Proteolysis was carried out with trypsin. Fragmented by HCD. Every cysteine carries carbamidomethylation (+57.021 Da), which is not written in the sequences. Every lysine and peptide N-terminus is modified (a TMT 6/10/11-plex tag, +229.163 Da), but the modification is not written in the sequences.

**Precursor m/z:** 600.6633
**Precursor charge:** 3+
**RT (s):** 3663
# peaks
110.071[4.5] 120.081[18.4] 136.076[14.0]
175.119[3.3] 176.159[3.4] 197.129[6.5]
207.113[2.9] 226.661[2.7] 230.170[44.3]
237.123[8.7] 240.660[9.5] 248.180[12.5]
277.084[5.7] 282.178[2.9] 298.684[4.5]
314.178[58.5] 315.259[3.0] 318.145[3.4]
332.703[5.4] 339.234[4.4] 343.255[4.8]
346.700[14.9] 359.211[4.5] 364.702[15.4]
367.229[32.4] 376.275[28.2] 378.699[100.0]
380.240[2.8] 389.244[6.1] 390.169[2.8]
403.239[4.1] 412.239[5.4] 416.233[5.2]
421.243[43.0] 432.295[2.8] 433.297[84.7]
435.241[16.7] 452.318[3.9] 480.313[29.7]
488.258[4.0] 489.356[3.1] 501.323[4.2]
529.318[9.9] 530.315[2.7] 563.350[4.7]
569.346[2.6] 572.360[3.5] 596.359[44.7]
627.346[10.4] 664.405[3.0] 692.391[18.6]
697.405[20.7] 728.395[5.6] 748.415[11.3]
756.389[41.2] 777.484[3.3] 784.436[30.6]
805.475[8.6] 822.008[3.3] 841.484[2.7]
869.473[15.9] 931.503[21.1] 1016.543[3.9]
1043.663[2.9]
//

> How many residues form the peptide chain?
Its length is 11 residues.

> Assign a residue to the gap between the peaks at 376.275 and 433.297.
The gap is 57.022, which matches glycine (G), residue mass 57.021.

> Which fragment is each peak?
376.275 [y1], 433.297 [y2], 596.359 [y3], 298.684 [y3^2], 697.405 [y4], 784.436 [y5], 931.503 [y6], 367.229 [b1], 480.313 [b2], 240.660 [b2^2], 627.346 [b3], 314.178 [b3^2], 756.389 [b4], 378.699 [b4^2], 869.473 [b5], 435.241 [b5^2], 1016.543 [b6], 563.350 [b3-CH4SO], 692.391 [b4-CH4SO], 805.475 [b5-CH4SO], 339.234 [a1], 452.318 [a2], 728.395 [a4], 841.484 [a5], 277.084 [int. M(ox)E], 390.169 [int. IM(ox)E], 110.071 [imm. H], 120.081 [imm. F], 136.076 [imm. Y], 230.170 [cleaved tag]

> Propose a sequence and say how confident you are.
1. HIM(ox)EIFSTYGK - 0.99

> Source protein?
RNA-binding protein with serine-rich domain 1 (RNPS1, Q15287, Homo sapiens), residues 176 to 186; it is shared, with other genes numbering 1.

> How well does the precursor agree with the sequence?
Theoretical m/z 600.6637; mass error -0.7 ppm.